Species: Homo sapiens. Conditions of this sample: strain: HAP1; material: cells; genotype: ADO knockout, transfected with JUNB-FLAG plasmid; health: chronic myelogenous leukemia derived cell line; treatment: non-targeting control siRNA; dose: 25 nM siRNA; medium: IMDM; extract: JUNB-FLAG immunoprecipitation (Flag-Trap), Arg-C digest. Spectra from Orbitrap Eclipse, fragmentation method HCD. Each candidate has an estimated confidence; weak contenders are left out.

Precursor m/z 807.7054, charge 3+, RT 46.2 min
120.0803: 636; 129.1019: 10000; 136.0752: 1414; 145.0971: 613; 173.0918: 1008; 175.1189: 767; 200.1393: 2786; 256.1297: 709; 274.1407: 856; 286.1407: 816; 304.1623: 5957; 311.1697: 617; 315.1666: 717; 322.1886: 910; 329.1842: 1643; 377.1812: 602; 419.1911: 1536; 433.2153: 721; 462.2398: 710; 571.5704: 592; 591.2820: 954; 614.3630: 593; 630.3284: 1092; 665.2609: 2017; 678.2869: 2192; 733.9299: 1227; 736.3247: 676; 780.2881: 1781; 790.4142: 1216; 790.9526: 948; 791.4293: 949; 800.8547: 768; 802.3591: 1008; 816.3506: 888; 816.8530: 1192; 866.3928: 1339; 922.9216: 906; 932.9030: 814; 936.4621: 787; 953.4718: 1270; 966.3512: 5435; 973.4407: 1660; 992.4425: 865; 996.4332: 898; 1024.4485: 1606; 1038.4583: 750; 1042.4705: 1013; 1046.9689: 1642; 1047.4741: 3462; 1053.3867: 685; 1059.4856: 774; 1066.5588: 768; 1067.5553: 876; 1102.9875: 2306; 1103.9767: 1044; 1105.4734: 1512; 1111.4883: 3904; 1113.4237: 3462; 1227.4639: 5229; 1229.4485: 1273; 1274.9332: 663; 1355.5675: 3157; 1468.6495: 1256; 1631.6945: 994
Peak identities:
m/z 175.1189: y1
m/z 304.1623: y2
m/z 419.1911: y3
m/z 665.2609: y5
m/z 780.2881: y6
m/z 966.3512: y8
m/z 1113.4237: y9
m/z 1227.4639: y10
m/z 1355.5675: y11
m/z 678.2869: y11++
m/z 1468.6495: y12
m/z 1631.6945: y13
m/z 816.3506: y13++
m/z 922.9216: y15++
m/z 973.4407: y16++
m/z 1046.9689: y17++
m/z 1111.4883: y18++
m/z 200.1393: b2
m/z 329.1842: b3
m/z 790.4142: b7
m/z 953.4718: b8
m/z 1066.5588: b9
m/z 1059.4856: b18++
m/z 1038.4583: y17-NH3++
m/z 1102.9875: y18-NH3++
m/z 311.1697: b3-H2O
m/z 936.4621: b8-NH3
m/z 315.1666: internal TNV
m/z 377.1812: internal NVY
m/z 462.2398: internal FTNV
m/z 120.0803: F immonium
m/z 136.0752: Y immonium
m/z 816.8530: y13++ iso1
m/z 1047.4741: y17++ iso1
m/z 1067.5553: b9 iso1
Putative IDs:
* AKEFTNVYIKNFGEDMDDER (almost certain, 99%)
Calculated mass: 2420.0954 Da
Matched intensity: 64%
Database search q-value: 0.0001
Source protein: Polyadenylate-binding protein 1 (PABPC1, P11940)
Residues the ladder does not order: A1-K2, N6-V7, G13-E14, M16-D17